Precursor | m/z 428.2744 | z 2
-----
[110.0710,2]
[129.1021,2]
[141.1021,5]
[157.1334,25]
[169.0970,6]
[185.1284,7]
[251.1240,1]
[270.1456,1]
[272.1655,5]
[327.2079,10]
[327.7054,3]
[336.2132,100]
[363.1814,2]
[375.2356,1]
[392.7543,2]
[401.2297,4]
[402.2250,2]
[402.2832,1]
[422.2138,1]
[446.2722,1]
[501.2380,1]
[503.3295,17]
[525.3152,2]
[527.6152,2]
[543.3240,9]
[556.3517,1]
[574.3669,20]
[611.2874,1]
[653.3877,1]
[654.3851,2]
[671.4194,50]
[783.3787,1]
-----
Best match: ALPATVRK, 99%
Theoretical neutral mass: 854.5338 Da; Error: +0.5 ppm; Matched intensity: 86%; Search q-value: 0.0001; Protein match: Pyruvate flavodoxin/ferredoxin oxidoreductase domain protein (Amuc_0799, B2UQ98); Position in protein: 321-328; Organism: Akkermansia muciniphila; Observed mass: 854.534 Da; Order taken from the database: V6-K8
Fragment ions:
y6²⁺ 336.21
y6 671.42
a2 157.13
y5 574.37
y4 503.33
y6-H2O²⁺ 327.21
b2 185.13
int PA 169.10
int PA-CO 141.10
y7²⁺ 392.75
int PATVR 525.32
y1-H2O 129.10
y3 402.28
y5-H2O 556.35
int PAT 270.15

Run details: The specimen is from Akkermansia muciniphila ATCC BAA-835. Conditions of this sample: strain: MucT (ATCC BAA-835); material: cells; medium: basal medium; treatment: vehicle control; time: 21 h. The peptides result from digestion with trypsin. Instrument used: Orbitrap Exploris 480. Fragmentation used: HCD.